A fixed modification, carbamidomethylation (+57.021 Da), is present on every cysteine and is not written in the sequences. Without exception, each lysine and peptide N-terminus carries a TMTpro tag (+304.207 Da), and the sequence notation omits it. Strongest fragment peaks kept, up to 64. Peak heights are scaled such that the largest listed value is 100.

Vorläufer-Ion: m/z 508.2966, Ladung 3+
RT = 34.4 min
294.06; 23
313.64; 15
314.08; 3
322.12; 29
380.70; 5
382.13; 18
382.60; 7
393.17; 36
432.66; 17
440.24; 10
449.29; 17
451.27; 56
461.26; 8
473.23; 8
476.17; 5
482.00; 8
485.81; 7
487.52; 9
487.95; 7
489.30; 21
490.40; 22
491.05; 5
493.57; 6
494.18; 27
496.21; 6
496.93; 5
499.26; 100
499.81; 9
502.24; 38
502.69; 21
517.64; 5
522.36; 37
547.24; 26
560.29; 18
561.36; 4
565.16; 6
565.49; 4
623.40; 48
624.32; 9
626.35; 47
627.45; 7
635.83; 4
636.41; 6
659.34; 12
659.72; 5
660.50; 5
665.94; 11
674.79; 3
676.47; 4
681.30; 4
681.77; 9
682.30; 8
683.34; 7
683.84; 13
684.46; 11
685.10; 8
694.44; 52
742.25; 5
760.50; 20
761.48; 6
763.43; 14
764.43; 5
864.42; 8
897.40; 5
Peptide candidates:
1. GVVVTHHNVTR 99%
Calculated monoisotopic mass: 1521.8700 Da
Mass error: -1.4 ppm
Intensity explained: 31%
Bonds covered: 6 of 10
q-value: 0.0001
Protein: Siderophore biosynthesis non-ribosomal peptide synthetase modules (KY5_3423, A0A291Q9R1)
Residues: 1711-1721
Measured neutral mass: 1521.868 Da
Residues whose order the peaks leave open: G1-V2, N8-R11
Fragment assignments:
* 313.64 = y5²⁺
* 322.12 = y8³⁺
* 432.66 = y7²⁺
* 440.24 = b6-H2O²⁺
* 449.29 = b6²⁺
* 461.26 = b2
* 489.30 = y4
* 502.24 = precursor-H2O³⁺
* 560.29 = b3
* 561.36 = b3 iso1
* 626.35 = y5
* 627.45 = y5 iso1
* 659.34 = b4
* 665.94 = b10-H2O²⁺
* 760.50 = b5
* 761.48 = b5 iso1
* 763.43 = y6
* 764.43 = y6 iso1
* 864.42 = y7

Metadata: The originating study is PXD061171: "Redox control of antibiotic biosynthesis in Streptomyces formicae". Origin (species): Streptomyces formicae. Sample conditions: material: whole-cell biomass; medium: SFM agar; time: 5 days growth. Cleaved with trypsin. Mass spectrometer Orbitrap Eclipse, fragmentation CID. Fragment tolerance: 0.5 m/z.